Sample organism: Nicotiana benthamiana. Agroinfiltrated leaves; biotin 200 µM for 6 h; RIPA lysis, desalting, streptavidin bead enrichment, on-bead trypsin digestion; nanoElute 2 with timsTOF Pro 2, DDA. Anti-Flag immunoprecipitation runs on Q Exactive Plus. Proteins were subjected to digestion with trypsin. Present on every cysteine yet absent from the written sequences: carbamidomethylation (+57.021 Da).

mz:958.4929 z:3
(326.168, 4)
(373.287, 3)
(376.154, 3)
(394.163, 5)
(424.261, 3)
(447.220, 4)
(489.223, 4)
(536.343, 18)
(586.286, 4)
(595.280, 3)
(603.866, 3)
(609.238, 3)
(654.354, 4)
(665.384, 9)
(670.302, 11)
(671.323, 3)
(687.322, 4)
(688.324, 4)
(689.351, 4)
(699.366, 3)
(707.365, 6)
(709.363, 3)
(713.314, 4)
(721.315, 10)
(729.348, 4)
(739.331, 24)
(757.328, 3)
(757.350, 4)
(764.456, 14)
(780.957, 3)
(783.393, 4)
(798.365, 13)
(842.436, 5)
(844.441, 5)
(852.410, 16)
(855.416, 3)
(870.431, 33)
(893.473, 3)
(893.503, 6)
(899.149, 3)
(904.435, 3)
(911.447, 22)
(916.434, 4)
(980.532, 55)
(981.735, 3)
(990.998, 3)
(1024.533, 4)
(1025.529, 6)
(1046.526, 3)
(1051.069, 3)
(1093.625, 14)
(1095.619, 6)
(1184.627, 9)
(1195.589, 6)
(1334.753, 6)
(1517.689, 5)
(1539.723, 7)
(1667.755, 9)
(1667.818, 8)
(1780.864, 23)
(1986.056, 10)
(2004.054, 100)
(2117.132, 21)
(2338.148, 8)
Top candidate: YETLSYLPDLSQEQLLSEVEYLLK
Estimated confidence: 0.99
Monoisotopic mass: 2872.4634 Da; Intensity explained: 69%; Bonds covered: 13 of 23
Ion assignments:
  373.29 y3
  536.34 y4
  665.38 y5
  764.46 y6
  893.50 y7
  980.53 y8
  1093.63 y9
  1334.75 y11
  2004.05 y17
  2117.13 y18
  394.16 b3
  757.35 b6
  870.43 b7
  1195.59 b10
  1539.72 b13
  1667.76 b14
  1780.86 b15
  2338.15 b20
  1986.06 y17-H2O
  376.15 b3-H2O
  739.33 b6-H2O
  852.41 b7-H2O
  729.35 a6
  842.44 a7
  670.30 internal PDLSQE